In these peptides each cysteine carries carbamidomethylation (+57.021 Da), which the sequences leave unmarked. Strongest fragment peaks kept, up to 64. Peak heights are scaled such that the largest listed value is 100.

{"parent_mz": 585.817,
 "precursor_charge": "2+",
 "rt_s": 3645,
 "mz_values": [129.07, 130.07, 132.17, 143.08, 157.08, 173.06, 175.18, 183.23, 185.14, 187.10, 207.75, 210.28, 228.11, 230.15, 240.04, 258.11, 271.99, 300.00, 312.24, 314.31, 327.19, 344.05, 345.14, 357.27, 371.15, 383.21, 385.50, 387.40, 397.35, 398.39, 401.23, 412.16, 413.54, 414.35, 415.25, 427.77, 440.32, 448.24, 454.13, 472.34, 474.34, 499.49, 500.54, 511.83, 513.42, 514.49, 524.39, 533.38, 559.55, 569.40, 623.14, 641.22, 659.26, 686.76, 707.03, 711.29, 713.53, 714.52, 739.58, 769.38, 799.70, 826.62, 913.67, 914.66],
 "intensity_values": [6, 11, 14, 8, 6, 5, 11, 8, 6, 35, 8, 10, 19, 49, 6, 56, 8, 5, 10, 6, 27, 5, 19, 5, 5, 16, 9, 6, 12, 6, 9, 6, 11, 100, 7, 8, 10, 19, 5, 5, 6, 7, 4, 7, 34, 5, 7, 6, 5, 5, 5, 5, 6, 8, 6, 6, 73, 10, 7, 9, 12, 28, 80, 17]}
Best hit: AWSLEAVPAAR, probability 0.99
Monoisotopic mass: 1169.6193 Da
Protein: 1-deoxy-D-xylulose 5-phosphate reductoisomerase (dxr, A0A2N9ASX5)
Observed mass: 1169.619 Da
Order taken from the database: A1-W2, E5-A6, P8-A10
Peaks accounted for:
* 175.18 = y1
* 230.15 = a2
* 258.11 = b2
* 327.19 = b3-H2O
* 345.14 = b3
* 357.27 = y7++
* 397.35 = y4-NH3
* 414.35 = y4
* 415.25 = y4 M+1
* 440.32 = b4-H2O
* 513.42 = y5
* 514.49 = y5 M+1
* 569.40 = b5-H2O
* 713.53 = y7
* 714.52 = y7 M+1
* 826.62 = y8
* 913.67 = y9
* 914.66 = y9 M+1

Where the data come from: The sample was sourced from Methylorubrum extorquens PA1. Sample details: strain: PA1; material: bacterial cells. Digestion of the proteins employed trypsin. The measurements used Orbitrap Fusion as the mass spectrometer and HCD for fragmentation. Low-resolution MS/MS; allow 0.5 m/z on fragment masses.